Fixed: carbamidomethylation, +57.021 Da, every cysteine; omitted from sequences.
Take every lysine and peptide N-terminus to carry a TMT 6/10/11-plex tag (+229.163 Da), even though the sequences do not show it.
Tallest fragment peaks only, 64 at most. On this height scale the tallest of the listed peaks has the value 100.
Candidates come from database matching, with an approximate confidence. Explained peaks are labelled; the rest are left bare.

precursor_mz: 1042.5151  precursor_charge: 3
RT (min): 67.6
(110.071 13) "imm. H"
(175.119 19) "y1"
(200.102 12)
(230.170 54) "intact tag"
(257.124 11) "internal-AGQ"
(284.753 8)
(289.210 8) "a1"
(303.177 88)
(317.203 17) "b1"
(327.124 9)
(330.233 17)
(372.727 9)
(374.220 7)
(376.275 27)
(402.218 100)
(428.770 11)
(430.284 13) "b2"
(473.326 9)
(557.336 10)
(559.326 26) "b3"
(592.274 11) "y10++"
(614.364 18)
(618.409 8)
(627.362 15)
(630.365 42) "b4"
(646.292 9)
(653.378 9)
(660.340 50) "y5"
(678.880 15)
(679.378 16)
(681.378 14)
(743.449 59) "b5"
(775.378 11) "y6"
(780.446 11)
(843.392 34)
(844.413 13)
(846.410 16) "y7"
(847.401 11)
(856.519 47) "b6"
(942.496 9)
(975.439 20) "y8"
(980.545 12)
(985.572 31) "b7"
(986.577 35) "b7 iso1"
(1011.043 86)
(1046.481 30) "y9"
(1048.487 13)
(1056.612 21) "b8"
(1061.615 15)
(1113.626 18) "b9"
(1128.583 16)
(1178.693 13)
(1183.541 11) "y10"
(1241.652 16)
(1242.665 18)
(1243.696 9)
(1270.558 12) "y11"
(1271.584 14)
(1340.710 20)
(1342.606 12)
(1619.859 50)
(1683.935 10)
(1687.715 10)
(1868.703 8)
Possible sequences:
#1 SIEALLEAGQAQDTQASHAEAN[Deamidated]QQQTR | highly likely, 95%
Mods: deamidation on N22
Elemental formula: C125[13C]4H210N39[15N]O50
Error: +0.3 ppm
Explained intensity: 42%
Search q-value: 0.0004
Stretches of unproven order: Q10-A16, Q23-T26

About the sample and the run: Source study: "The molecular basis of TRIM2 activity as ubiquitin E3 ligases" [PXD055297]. Species in the dataset: Homo sapiens and Mus musculus. Peptides were produced with trypsin as the protease. Fragmentation used: HCD.